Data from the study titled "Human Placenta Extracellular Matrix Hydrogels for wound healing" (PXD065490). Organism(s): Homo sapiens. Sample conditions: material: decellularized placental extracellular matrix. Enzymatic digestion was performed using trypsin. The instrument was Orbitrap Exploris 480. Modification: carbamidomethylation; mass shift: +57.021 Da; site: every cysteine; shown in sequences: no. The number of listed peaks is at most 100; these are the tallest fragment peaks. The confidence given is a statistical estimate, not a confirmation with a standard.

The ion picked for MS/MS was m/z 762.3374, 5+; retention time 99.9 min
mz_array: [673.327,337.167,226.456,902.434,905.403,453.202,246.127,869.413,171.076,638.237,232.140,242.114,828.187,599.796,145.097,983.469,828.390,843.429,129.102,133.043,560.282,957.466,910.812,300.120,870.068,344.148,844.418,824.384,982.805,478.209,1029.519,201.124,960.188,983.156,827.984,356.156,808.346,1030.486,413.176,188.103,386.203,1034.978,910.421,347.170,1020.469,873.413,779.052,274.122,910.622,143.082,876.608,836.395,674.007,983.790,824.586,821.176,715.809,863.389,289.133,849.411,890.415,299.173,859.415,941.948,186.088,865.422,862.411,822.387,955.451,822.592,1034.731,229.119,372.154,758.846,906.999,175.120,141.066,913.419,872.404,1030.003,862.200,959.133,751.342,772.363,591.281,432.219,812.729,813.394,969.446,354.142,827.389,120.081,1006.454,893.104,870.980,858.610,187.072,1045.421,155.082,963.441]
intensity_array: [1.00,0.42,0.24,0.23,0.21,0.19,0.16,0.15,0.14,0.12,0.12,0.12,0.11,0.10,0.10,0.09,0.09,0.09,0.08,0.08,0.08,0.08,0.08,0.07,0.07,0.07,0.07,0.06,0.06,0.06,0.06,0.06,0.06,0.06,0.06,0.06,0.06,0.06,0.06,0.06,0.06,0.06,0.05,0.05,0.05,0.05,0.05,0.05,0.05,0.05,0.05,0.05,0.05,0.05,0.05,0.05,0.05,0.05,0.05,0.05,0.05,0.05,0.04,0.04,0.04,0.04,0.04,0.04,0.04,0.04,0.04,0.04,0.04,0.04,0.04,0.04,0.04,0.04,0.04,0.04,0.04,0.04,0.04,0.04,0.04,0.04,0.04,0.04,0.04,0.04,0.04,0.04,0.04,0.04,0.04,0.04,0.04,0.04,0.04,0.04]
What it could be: {"CICKPGFQLASDGRYCKDINECETPGICMN(deam)GR": "90%"}
Modified residues: deamidation on N30 | Error: +2.7 ppm | Share of listed intensity explained: 16% | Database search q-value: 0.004 | Species: Homo sapiens | Measured neutral mass: 3806.651 Da | Order taken from the database: C1-I2, C3-F7, Q8-E23, G26-I27
Assignments:
m/z 120.081: imm. F
m/z 133.043: a1
m/z 175.120: y1
m/z 232.140: y2
m/z 246.127: a2
m/z 274.122: b2
m/z 347.170: y3
m/z 453.202: y8^2+
m/z 478.209: y4
m/z 638.237: y5
m/z 808.346: y7
m/z 863.389: b7
m/z 905.403: y8
m/z 1006.454: y9